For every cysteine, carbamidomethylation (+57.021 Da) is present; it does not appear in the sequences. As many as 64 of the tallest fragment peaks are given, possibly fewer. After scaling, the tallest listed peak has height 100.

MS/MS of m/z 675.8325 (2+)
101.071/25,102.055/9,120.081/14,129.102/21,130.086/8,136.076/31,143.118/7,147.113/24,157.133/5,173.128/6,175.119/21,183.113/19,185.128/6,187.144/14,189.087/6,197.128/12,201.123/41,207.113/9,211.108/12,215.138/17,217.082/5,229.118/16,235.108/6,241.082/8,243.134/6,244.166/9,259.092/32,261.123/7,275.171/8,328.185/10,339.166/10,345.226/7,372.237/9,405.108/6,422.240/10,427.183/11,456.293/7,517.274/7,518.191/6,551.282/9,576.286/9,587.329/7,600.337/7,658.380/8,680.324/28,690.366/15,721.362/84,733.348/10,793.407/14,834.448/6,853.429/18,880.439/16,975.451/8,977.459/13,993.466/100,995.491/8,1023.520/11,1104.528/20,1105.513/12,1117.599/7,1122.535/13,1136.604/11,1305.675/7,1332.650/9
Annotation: y1 +K = 147.113; y2 +Q = 275.171; y3 +F = 422.240; y4 +E = 551.282; y5 +E = 680.324; y6 +I = 793.407; y7 +S = 880.439; y9 +QN = 1122.535; b2 +EV = 229.118; y1-H2O = 129.102; y1-NH3 = 130.086; y8-NH3 = 977.459; y9-H2O = 1104.528; y9-NH3 = 1105.513; b2-H2O = 211.108; b3-H2O = 339.166; a1 = 102.055; a2 = 201.123; imm Q = 101.071; imm F = 120.081
Call: EVQNSIEEFQK (near certain)
Theoretical neutral mass: 1349.6463 Da
Bond coverage: 8 of 10
Observed mass: 1349.650 Da

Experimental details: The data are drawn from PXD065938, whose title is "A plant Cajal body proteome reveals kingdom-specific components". Sample from Nicotiana benthamiana. The sample: material: leaf nuclear fractions and isolated Cajal bodies; extract: fluorescence-activated sorted nuclei and particles, crosslink reversed; method: label-free, Orbitrap Exploris 480, top20 HCD; pooled peak list. Digestion was done with trypsin. Charge deconvolution was applied to those fragments whose charge was readable.